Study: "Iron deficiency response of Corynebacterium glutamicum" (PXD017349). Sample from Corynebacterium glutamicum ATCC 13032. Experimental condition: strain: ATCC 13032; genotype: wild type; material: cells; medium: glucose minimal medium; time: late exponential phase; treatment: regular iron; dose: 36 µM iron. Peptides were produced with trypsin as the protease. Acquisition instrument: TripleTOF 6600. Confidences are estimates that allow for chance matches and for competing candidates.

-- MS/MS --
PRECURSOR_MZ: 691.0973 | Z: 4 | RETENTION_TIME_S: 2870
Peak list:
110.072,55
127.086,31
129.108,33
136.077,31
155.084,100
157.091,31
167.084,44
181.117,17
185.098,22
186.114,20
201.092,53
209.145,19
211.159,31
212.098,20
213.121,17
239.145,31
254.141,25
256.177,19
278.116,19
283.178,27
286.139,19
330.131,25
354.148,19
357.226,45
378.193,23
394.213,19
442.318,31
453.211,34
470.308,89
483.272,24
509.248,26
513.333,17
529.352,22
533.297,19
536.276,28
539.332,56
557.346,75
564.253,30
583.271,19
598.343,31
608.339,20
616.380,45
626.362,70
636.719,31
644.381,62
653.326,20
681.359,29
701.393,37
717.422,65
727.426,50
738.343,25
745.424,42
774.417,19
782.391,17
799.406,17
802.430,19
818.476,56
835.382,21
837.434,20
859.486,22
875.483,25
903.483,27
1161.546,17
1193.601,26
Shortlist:
1. RVTLSSTTGPGVEVDTHVTKNYAEEA (probable, 90%)
Modified residues: none; Elemental formula: C117H189N33O44; Error: +1.3 ppm; Order not fixed by the main ion series: R1-V2, T8-G9, P10-T16, H17-A26
Fragment assignments: 110.07: Imm-H, 136.08: Imm-Y, 256.18: b2, 286.14: int(GVE), 330.13: y3-H2O, 357.23: b3, 442.32: a4, 453.21: int(VDTH), 470.31: b4, 539.33: b5-H2O, 557.35: b5, 616.38: a6, 626.36: b6-H2O, 644.38: b6, 717.42: a7, 745.42: b7, 903.48: b9, 1161.55: y10